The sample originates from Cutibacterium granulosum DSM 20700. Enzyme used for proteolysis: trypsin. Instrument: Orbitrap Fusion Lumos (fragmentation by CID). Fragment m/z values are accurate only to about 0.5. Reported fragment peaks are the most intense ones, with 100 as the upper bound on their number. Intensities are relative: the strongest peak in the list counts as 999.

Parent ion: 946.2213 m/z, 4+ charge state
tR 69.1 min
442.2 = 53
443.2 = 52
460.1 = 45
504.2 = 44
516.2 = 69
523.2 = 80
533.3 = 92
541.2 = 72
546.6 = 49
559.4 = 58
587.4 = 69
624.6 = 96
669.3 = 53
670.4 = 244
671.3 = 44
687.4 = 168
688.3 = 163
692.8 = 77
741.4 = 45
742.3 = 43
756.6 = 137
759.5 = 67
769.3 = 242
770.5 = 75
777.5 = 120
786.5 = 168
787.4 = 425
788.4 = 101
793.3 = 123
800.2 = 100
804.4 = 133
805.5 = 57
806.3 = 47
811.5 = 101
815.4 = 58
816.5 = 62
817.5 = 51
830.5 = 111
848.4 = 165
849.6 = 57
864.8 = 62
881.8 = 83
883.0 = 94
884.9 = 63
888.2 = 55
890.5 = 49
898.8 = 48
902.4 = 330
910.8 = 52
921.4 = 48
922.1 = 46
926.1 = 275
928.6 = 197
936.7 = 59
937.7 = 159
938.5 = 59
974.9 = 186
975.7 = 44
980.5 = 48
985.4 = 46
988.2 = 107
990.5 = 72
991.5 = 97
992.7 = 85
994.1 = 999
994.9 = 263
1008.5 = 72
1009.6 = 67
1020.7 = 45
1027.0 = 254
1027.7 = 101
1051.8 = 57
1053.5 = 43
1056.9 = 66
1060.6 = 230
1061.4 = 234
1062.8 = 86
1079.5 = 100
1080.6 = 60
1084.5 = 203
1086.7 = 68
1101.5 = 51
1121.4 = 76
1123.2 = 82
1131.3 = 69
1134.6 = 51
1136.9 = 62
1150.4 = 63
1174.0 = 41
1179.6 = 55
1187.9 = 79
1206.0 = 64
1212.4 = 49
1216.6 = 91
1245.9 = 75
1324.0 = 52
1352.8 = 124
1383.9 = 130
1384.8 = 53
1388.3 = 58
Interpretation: VFGNDATVGFAGSQGNFQLNVFKPVMAHAC[+57.0215]LESIR [firm]
Modifications: carbamidomethylation on C30 | Formula: C168H257N47O49S2 | Backbone bonds with an ion: 13 of 34 | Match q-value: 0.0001 | Organism: Cutibacterium granulosum | Precursor neutral mass: 3780.856 Da | Order taken from the database: V1-D5, A6-V8, S13-Q14, G15-V21, P24-H28, C30-L31, E32-R35
Matched peaks: 504.2: y4+, 777.5: y6+, 848.4: y7+, 1383.9: y12+, 756.6: y13++, 811.5: y21+++, 883.0: y23+++, 974.9: y26+++, 533.3: b5+, 804.4: b8+, 1008.5: b10+, 1079.5: b11+, 1062.8: b21++, 759.5: y6-H2O+, 687.4: b7-H2O+, 787.4: b8-NH3+, 990.5: b10-H2O+, 991.5: b10-NH3+, 786.5: b8-H2O+ or y20-H2O+++, 788.4: b8-NH3+ isotope, 805.5: b8+ isotope, 849.6: y7+ isotope, 1080.6: b11+ isotope, 1384.8: y12+ isotope